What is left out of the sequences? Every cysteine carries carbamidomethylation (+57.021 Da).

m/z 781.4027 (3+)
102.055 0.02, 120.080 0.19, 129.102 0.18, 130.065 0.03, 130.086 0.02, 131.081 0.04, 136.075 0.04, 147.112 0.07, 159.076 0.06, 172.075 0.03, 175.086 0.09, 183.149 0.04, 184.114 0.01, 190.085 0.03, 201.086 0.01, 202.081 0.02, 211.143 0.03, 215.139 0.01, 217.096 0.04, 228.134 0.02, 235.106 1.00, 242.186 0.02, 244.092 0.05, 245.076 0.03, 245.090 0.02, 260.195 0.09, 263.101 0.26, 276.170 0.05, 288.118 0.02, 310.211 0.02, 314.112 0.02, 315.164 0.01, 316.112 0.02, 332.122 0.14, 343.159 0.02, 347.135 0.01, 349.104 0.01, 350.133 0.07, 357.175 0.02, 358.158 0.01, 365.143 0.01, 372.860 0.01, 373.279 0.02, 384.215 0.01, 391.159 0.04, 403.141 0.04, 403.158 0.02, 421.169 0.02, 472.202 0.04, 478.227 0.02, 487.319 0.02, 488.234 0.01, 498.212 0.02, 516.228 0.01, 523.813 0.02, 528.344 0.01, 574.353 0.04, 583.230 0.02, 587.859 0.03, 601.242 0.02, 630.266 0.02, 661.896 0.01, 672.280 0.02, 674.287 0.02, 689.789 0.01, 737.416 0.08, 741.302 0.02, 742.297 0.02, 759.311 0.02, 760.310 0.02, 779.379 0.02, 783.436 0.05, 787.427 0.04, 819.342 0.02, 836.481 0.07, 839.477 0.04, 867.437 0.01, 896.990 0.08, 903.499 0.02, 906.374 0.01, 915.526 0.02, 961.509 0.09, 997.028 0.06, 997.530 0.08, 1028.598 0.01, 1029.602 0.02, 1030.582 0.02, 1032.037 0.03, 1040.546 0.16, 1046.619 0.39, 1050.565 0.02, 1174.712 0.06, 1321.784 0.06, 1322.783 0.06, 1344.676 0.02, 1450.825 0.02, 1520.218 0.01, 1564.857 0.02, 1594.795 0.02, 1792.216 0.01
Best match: DFSAEDLNEFKPIVYSNILK [99%]
Mods: none
Calculated mass: 2341.1842 Da
Precursor mass error: +0.9 ppm
Matched intensity: 83%
Bond coverage: 17 of 19
Order taken from the database: D1-F2, P12-I13
Assignments:
102.055 → imm E
120.080 → imm F
129.102 → y1-H2O
130.086 → y1-NH3
131.081 → int SA-CO
136.075 → imm Y
147.112 → y1
159.076 → int SA
183.149 → int PI-CO
201.086 → int AE
202.081 → int SN
211.143 → int PI
228.134 → int LN
235.106 → a2
242.186 → y2-H2O
244.092 → int NE
245.076 → int ED
245.090 → b2-H2O
260.195 → y2
263.101 → b2
276.170 → int FK
288.118 → int SAE
310.211 → int PIV
315.164 → int SNI
316.112 → int AED
332.122 → b3-H2O
343.159 → int DLN
347.135 → int YSN-H2O
350.133 → b3
357.175 → int LNE
358.158 → int EDL
365.143 → int YSN
373.279 → y3
391.159 → int NEF
403.141 → int SAED
403.158 → b4-H2O
421.169 → b4
472.202 → int EDLN
478.227 → int YSNI
487.319 → y4
523.813 → y9(2+)
574.353 → y5
587.859 → y10(2+)
737.416 → y6
760.310 → b7-H2O
836.481 → y7
839.477 → y14(2+)
896.990 → y15(2+)
961.509 → y16(2+)
997.028 → y17(2+)
997.530 → y17(2+) iso1
1032.037 → y18-NH3(2+)
1040.546 → y18(2+)
1046.619 → y9
1174.712 → y10
1321.784 → y11
1322.783 → y11 iso1
1450.825 → y12
1564.857 → y13

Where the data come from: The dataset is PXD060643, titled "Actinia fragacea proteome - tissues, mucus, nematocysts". Species: Actinia fragacea. Sample details: extract: SDT buffer protein extract, trypsin digest. The proteins underwent trypsin digestion. The instrument was Q Exactive HF.